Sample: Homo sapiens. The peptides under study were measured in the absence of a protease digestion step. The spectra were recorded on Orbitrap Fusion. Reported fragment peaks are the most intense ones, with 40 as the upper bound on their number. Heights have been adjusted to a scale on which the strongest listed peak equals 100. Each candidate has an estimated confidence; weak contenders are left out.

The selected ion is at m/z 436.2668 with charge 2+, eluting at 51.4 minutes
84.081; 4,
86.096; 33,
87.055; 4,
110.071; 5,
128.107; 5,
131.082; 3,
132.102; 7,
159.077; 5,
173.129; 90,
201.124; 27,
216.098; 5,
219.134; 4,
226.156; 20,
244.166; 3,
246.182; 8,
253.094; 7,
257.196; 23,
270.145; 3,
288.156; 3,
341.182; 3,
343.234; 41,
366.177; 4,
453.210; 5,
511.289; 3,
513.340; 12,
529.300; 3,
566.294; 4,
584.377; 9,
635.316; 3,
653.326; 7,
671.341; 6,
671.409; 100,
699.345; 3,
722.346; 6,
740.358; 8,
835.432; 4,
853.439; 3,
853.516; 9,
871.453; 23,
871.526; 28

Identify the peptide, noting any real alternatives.
SISAGIPKV
Match probability: 99%
Also possible: none close

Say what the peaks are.
84.081 immonium K-NH3, 86.096 immonium L/I, 131.082 SA-CO internal, 159.077 SA internal, 173.129 a2, 201.124 b2, 216.098 SAG internal, 226.156 PK internal, 246.182 y2, 270.145 b3-H2O, 288.156 b3, 341.182 b4-H2O, 343.234 y3, 511.289 b6-H2O, 513.340 y5, 529.300 b6, 584.377 y6, 671.409 y7, 871.526 prec

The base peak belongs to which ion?
The ion y7 accounts for m/z 671.409: the last 7 residues (SAGIPKV), charge 1+.